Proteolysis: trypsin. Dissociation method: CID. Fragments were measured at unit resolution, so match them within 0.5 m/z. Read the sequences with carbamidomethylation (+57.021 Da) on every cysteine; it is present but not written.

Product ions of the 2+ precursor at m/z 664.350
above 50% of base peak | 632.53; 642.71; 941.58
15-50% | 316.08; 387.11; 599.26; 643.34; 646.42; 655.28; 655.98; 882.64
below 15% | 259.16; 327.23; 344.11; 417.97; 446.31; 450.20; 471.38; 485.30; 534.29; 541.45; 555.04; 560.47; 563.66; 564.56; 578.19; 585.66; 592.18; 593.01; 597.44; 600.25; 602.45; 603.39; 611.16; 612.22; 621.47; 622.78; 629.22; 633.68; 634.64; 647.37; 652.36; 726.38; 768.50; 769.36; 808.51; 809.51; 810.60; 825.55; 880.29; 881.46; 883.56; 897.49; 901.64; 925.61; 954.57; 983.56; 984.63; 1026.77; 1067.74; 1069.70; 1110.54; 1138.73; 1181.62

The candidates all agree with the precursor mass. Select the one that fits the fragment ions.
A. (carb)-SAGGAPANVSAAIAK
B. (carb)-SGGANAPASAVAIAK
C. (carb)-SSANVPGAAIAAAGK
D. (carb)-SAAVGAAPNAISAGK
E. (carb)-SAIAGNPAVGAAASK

A: (carb)-SAGGAPANVSAAIAK. The number of matched b and y ions is 13 for A, 5 for B, 5 for C, 4 for D and 6 for E.

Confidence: highly likely
Marked peaks:
259.16,b3
316.08,b4
387.11,b5
471.38,y10(2+)
560.47,y6
563.66,y13(2+)
599.26,y14(2+)
652.36,b8-17
655.28,prec-18(2+)
768.50,b9
941.58,y10
1069.70,y12
1110.54,b13
1181.62,b14